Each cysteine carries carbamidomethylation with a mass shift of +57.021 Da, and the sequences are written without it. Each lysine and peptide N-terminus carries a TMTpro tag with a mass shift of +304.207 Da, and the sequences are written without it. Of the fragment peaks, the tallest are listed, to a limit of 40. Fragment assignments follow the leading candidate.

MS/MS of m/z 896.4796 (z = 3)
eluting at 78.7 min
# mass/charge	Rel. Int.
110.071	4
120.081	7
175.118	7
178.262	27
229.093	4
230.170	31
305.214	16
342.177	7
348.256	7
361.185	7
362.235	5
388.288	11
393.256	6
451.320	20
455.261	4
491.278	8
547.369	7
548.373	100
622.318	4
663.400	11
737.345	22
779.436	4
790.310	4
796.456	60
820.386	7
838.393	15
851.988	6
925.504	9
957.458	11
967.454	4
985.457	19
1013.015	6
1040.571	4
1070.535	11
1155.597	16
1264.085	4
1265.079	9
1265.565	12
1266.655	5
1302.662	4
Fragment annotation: [(548.373, "y2+"), (737.345, "b4+"), (451.320, "y1+"), (985.457, "b6+"), (305.214, "intact tag"), (838.393, "b5+"), (1070.535, "b13++"), (663.400, "y3+"), (491.278, "b2+"), (120.081, "immonium F"), (820.386, "b5-H2O+"), (1013.015, "b12++"), (851.988, "y9++"), (362.235, "b1+"), (622.318, "b3+"), (1040.571, "PTFKFD internal"), (967.454, "b6-H2O+")]
Candidates:
  GEMDTFPTFKFDDPK, probability 99%
Modified residues: only the fixed ones | Molecular formula: C105[13C]21H190N20[15N]6O35S | Precursor mass error: +1.3 ppm | Share of listed intensity explained: 50% | Bonds covered: 9 of 14 | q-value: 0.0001 | Source protein: ATP synthase peripheral stalk subunit F6, mitochondrial (Atp5pf, P97450) | Organism: Mus musculus | Order not shown by the fragments: P7-D12

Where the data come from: Organism of origin: Mus musculus. The study asks how mutant CHCHD10 drives metabolic rewiring and the mitochondrial integrated stress response in the heart before bioenergetic failure. Heart tissue from CHCHD10 knock-in mutant mice and wild-type controls was profiled by proteomics. Conditions of this sample: material: heart. The proteins underwent trypsin digestion. Data were collected with HCD fragmentation on Orbitrap Fusion Lumos.